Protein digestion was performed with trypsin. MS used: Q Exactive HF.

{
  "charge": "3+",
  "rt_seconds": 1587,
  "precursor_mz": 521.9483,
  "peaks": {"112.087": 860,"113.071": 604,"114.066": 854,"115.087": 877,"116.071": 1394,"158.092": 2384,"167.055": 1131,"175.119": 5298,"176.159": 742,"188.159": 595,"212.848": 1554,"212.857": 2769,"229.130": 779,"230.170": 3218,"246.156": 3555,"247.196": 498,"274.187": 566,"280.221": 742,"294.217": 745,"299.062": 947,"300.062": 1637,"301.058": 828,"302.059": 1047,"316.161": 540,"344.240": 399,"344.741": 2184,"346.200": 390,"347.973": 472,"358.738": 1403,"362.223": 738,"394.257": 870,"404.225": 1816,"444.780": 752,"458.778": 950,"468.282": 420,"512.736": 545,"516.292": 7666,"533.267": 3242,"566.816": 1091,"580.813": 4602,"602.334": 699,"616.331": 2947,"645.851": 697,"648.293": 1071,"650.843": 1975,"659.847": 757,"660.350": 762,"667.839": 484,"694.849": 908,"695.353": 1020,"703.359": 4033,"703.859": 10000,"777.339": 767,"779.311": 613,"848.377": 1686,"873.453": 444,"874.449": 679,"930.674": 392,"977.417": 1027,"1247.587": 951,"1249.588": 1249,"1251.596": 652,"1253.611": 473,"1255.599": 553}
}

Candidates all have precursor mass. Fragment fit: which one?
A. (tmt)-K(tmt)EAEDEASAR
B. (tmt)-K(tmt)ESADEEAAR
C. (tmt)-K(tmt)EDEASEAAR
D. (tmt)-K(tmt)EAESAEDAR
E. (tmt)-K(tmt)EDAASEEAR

(tmt)-K(tmt)EAEDEASAR, listed as A.

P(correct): 99%
Explained peaks:
| m/z | ion |
|---|---|
| 112.087 | immonium R-NH3 |
| 158.092 | y1-NH3 |
| 175.119 | y1 |
| 229.130 | y2-NH3 |
| 230.170 | whole tag |
| 246.156 | y2 |
| 294.217 | b1(2+) |
| 316.161 | y3-NH3 |
| 358.738 | b2(2+) |
| 394.257 | b3(2+) |
| 404.225 | y4 |
| 458.778 | b4(2+) |
| 516.292 | b5(2+) |
| 533.267 | y5 |
| 580.813 | b6(2+) |
| 616.331 | b7(2+) |
| 648.293 | y6 |
| 650.843 | b8-H2O(2+) |
| 659.847 | b8(2+) |
| 660.350 | b8(2+) iso1 |
| 777.339 | y7 |
| 848.377 | y8 |
| 977.417 | y9 |